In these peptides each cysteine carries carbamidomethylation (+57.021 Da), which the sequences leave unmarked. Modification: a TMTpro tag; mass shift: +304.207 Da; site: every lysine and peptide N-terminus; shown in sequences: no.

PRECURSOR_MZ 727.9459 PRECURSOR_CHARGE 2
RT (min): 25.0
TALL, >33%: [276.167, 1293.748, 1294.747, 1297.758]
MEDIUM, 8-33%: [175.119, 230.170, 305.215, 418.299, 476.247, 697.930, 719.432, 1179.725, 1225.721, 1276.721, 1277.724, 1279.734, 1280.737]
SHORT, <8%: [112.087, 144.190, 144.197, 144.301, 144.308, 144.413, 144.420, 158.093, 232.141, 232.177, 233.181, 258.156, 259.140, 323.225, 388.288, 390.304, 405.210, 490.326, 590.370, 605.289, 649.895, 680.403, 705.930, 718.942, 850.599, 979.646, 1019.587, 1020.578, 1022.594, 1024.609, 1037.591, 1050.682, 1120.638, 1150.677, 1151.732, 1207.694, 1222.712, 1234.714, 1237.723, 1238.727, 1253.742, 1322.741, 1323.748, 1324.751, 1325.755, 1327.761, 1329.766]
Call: LKEAETR [0.99]
Share of listed intensity explained: 35%
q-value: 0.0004
Precursor neutral mass: 1453.877 Da
Stretches of unproven order: none
Assignments: immonium R-NH3 at 112.087, y1-NH3 at 158.093, y1 at 175.119, y2-H2O at 258.156, y2-NH3 at 259.140, y2 at 276.167, tag ion at 305.215, a1 at 390.304, y3 at 405.210, b1 at 418.299, y4 at 476.247, b5^2 at 590.370, y5 at 605.289, parent-H2O^2 at 718.942, parent-NH3^2 at 719.432, b2 at 850.599, b3 at 979.646, y6-H2O at 1019.587, y6 at 1037.591, b4 at 1050.682, a5 at 1151.732, b5 at 1179.725

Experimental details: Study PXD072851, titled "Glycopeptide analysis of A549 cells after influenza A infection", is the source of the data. Conditions of this sample: organism: Homo sapiens; influenza A virus; strain: A549; material: cells; fraction: F13. The proteins underwent trypsin digestion. Fragmentation type: HCD.